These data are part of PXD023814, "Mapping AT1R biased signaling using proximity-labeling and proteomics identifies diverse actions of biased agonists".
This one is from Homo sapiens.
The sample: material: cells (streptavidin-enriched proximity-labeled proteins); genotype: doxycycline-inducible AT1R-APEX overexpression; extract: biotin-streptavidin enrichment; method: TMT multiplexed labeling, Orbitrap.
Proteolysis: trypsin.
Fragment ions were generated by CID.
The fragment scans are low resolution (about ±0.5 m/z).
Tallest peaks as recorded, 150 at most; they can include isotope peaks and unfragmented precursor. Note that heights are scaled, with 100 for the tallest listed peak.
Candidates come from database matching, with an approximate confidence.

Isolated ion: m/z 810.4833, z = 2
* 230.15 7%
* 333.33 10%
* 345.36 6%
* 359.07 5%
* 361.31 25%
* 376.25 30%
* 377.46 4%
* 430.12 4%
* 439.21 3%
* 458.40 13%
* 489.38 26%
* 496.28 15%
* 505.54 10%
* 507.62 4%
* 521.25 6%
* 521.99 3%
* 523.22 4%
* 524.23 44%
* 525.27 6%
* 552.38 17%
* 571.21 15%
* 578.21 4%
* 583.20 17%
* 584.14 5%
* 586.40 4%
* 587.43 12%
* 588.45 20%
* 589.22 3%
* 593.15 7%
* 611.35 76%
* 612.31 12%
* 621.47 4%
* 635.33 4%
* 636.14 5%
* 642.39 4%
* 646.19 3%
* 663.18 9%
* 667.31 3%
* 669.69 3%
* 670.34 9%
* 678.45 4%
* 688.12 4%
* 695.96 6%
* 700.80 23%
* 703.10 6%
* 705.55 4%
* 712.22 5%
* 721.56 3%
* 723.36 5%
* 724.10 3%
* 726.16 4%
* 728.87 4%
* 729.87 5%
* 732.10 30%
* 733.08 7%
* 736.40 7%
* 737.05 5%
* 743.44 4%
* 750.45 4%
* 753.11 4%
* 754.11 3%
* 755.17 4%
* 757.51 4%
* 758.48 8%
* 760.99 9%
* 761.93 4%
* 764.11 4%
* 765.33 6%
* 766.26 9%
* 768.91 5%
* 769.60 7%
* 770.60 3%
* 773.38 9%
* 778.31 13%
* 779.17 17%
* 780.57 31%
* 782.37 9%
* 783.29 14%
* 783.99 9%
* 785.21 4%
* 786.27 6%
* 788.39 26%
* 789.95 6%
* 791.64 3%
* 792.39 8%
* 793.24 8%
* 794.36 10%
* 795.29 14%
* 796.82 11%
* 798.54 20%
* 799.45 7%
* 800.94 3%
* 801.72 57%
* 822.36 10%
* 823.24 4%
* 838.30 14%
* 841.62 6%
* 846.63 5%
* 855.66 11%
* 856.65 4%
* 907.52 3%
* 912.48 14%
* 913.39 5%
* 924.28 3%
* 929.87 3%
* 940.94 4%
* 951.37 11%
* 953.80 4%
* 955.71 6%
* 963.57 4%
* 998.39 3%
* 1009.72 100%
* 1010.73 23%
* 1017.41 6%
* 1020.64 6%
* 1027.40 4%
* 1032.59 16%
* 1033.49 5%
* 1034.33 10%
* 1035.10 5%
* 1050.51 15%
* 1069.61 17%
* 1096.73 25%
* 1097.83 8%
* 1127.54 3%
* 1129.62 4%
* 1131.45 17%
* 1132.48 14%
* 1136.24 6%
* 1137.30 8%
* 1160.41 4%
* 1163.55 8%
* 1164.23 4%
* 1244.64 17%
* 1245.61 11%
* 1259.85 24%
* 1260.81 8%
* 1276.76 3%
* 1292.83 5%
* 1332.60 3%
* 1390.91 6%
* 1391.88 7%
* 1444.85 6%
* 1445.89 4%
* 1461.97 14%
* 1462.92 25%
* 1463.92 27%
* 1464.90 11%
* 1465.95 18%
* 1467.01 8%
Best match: [TMT6plex]-MYSPGGPLVLK[TMT6plex]
Estimated confidence: 99%
Alternative assignments: none close
PTMs: a TMT 6/10/11-plex tag on the N-terminus and a TMT 6/10/11-plex tag on K11; Share of listed intensity explained: 40%; Bond coverage: 8 of 10; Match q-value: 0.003; From protein: ATP-binding cassette sub-family C member 4 (ABCC4, O15439); Residues: 1049-1059; Peptide ends: one end was not made by the enzyme; Order not shown by the fragments: P4-G5, P7-L8
Ion assignments: 1009.72 (y8), 611.35 (b3), 801.72 (parent-H2O(2+)), 524.23 (b2), 376.25 (y1), 489.38 (y2), 361.31 (b1), 1096.73 (y9), 1259.85 (y10), 1010.73 (y8 13C), 798.54 (y5), 588.45 (y3), 1244.64 (b10), 1032.59 (b8), 496.28 (a2), 612.31 (b3 13C), 855.66 (y6), 1245.61 (b10 13C), 333.33 (a1), 822.36 (b6), 505.54 (y8(2+)), 1097.83 (y9 13C), 1260.81 (y10 13C), 799.45 (y5 13C), 525.27 (b2 13C), 765.33 (b5), 1033.49 (b8 13C), 823.24 (b6 13C), 856.65 (y6 13C)